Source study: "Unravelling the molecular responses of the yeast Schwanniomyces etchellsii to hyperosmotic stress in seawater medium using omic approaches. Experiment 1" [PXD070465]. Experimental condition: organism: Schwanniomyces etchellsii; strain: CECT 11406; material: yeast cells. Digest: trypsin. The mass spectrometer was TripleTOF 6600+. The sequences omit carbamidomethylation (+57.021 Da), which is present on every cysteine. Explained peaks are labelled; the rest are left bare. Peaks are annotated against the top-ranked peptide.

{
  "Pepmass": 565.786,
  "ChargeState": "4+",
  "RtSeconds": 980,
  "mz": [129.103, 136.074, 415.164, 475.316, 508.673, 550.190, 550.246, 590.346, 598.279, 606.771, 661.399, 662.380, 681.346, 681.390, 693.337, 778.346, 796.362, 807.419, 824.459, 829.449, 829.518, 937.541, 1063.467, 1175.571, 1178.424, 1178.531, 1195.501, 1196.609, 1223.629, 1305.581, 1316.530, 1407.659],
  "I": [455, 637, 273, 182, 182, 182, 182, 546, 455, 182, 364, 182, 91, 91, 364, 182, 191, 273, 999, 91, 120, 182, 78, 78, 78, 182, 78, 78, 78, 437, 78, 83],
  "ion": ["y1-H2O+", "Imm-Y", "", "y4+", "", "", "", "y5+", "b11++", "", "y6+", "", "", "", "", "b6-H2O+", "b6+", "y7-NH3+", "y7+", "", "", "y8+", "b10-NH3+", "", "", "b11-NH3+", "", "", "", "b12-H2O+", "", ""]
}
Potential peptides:
#1 QHYHVMLGGGDQIYADSIKK [probable]
Formula: C100H154N28O30S; Monoisotopic mass: 2259.1106 Da; Intensity explained: 67%; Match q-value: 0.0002; Observed mass: 2259.115 Da; Order taken from the database: Q1-M6, L7-D11, S17-K20